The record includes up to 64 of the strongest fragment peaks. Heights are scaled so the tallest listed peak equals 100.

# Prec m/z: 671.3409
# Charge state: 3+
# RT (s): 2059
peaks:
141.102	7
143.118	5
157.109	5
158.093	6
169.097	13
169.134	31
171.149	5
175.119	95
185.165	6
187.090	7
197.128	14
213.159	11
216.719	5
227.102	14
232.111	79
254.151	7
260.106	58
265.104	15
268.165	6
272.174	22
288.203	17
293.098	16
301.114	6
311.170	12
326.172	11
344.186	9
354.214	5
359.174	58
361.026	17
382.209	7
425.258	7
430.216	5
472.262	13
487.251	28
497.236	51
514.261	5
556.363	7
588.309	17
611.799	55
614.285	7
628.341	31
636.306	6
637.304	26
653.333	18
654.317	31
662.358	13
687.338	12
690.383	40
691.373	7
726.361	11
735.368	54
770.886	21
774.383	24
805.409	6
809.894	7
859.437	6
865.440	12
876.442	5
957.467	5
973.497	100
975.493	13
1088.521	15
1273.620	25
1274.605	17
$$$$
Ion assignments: 175.119: y1; 288.203: y2; 425.258: y3; 690.383: y6; 805.409: y7; 876.442: y8; 973.497: y9; 487.251: y9 2+; 1088.521: y10; 1273.620: y13; 637.304: y13 2+; 735.368: y15 2+; 770.886: y16 2+; 260.106: b2; 359.174: b3; 472.262: b4; 157.109: y1-H2O; 158.093: y1-NH3; 430.216: y8-NH3 2+; 726.361: y15-H2O 2+; 232.111: a2; 141.102: AP-CO internal; 169.097: AP internal; 169.134: PV-CO internal; 185.165: VL-CO internal; 197.128: PV internal; 213.159: VL internal; 254.151: PVG internal; 268.165: APV internal; 301.114: GGAD internal; 311.170: PVGG internal; 382.209: PVGGA internal; 497.236: PVGGAD internal
Shortlist: {"C(cam)VVLAPVGGADPADAGHHLR": 0.99}
PTMs: carbamidomethylation on C1; Formula: C86H138N28O26S; Mass error: -2.4 ppm; Explained intensity: 67%; Bond coverage: 13 of 19; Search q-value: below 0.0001; Stretches of unproven order: C1-V2, P6-V7, G8-A10, A15-H17

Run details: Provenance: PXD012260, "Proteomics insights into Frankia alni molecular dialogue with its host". Sample species: Frankia alni ACN14a. Sample details: strain: ACN14a. The proteins were cleaved with trypsin. The spectra were recorded on Q Exactive.